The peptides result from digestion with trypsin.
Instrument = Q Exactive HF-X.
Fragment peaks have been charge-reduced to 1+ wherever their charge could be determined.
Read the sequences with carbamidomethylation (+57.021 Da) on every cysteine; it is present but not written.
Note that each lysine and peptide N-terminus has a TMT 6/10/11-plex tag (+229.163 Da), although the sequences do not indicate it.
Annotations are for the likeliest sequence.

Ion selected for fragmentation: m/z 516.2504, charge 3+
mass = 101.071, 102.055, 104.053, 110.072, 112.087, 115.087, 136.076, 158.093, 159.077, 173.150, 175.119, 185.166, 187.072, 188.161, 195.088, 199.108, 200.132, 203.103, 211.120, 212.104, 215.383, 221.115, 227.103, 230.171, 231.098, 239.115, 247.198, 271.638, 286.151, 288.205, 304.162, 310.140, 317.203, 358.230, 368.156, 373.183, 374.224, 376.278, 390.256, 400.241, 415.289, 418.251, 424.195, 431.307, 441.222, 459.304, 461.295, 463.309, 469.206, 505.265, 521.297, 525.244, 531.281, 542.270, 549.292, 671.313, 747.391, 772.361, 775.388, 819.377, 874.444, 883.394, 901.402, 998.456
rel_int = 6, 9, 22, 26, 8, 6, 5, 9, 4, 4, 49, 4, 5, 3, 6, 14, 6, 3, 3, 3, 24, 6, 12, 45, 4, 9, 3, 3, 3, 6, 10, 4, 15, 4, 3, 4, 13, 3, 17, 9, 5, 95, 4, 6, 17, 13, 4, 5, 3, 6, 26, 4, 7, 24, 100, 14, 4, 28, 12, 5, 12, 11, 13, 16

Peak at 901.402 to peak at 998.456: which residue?
The observed gap, 97.054, agrees with the residue mass of proline (P), 97.053.

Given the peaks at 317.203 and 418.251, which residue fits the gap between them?
The observed gap, 101.048, agrees with the residue mass of threonine (T), 101.048.

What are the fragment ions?
102.055: imm E; 104.053: imm M; 110.072: imm H; 112.087: imm R-NH3; 158.093: y_1-NH3; 175.119: y_1; 199.108: internal PE-CO; 203.103: internal ET-CO; 211.120: internal TH-CO; 221.115: y_3++; 227.103: internal PE; 230.171: cleaved tag; 231.098: internal ET; 239.115: internal TH; 271.638: y_4++; 286.151: y_2-H2O; 304.162: y_2; 317.203: b_1; 368.156: internal ETH; 390.256: a_2; 400.241: b_2-H2O; 418.251: b_2; 424.195: y_3-NH3; 441.222: y_3; 469.206: internal TETH; 521.297: a_3; 525.244: y_4-NH3; 531.281: b_3-H2O; 542.270: y_4; 549.292: b_3; 671.313: y_5; 747.391: a_5; 772.361: y_6; 775.388: b_5; 883.394: y_7-H2O; 901.402: y_7; 998.456: y_8

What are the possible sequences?
STMPETETHER
Est. probability: 0.99
Alternative assignments: none close

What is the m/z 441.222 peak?
Peak at m/z 441.222, assigned y_3: the last 3 residues (HER), charge 1+.

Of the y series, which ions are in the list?
y1, y2, y3, y4, y5, y6, y7 and y8.